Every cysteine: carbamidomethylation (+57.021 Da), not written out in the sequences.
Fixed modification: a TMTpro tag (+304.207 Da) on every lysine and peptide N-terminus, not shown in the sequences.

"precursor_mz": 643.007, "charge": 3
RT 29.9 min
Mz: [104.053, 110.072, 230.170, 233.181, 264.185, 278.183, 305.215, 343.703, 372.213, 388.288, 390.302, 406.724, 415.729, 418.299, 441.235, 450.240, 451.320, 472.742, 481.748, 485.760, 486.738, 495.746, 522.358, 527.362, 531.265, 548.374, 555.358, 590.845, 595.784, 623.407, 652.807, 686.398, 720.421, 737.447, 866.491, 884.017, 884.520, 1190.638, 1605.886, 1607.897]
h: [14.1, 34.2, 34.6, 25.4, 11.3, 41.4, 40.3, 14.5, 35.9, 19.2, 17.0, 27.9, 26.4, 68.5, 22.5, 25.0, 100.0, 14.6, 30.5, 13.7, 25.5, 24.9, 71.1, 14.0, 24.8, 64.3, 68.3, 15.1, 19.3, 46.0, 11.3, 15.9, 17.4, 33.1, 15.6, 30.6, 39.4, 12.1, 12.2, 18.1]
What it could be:
- IHMGSCAENTAK | 99%
Modifications: only the fixed ones; Chemical formula: C68[13C]14H137N19[15N]4O25S2; Share of listed intensity explained: 68%; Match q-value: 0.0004; Species: Homo sapiens; Order not shown by the fragments: none
Peaks accounted for:
ion	m/z
immonium M	104.053
immonium H	110.072
b2(2+)	278.183
intact tag	305.215
b3(2+)	343.703
b4(2+)	372.213
a1	390.302
b5-H2O(2+)	406.724
b5(2+)	415.729
b1	418.299
y1	451.320
b6-H2O(2+)	486.738
b6(2+)	495.746
y2	522.358
a2	527.362
b7(2+)	531.265
b2	555.358
b8(2+)	595.784
y3	623.407
b9(2+)	652.807
b3	686.398
y4-NH3	720.421
y4	737.447
y5	866.491

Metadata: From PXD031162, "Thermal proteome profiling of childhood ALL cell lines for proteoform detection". In terms of species, the sample is from Homo sapiens. Experimental condition: material: cells; health: childhood B cell precursor acute lymphoblastic leukemia; extract: soluble protein after heat treatment; fraction: 55. Protease: trypsin. MS/MS on Q Exactive HF, fragmentation by HCD.